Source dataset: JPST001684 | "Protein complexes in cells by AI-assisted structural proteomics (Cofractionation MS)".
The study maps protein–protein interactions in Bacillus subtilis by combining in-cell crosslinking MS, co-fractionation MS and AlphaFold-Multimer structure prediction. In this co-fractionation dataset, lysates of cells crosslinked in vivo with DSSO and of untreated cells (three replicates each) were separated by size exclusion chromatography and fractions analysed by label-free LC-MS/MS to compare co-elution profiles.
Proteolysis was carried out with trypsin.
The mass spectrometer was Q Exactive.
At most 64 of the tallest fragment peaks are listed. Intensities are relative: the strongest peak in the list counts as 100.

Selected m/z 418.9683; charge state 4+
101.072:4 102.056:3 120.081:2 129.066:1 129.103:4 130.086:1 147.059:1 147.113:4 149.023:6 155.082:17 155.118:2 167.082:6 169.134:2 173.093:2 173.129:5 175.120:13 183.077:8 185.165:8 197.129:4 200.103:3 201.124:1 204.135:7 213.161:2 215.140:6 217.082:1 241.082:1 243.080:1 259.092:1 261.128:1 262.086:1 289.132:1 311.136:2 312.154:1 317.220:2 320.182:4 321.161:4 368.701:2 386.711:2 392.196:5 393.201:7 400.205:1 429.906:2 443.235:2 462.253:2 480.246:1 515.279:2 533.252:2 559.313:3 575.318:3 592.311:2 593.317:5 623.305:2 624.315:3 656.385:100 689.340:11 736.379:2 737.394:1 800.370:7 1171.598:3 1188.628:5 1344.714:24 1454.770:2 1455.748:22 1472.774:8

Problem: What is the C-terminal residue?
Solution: Arginine [R].

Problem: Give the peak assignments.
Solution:
  656.385 y5
  1344.714 y11
  1455.748 y12-NH3
  175.120 y1
  1472.774 y12
  183.077 b2-H2O
  1188.628 y9
  197.129 int. PV
  101.072 immonium Q
  320.182 y5-NH3(2+)
  1171.598 y9-NH3
  102.056 a1
  200.103 int. AQ
  173.093 a2
  533.252 int. NRFD
  120.081 immonium F
  1454.770 y12-H2O
  311.136 b3-H2O
  515.279 y13(3+)
  443.235 y3-NH3
  169.134 int. PV-CO
  386.711 y13(4+)
  429.906 y10(3+)
  312.154 int. DPV

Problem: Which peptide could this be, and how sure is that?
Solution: EAQGVNRFDPVRER [0.99]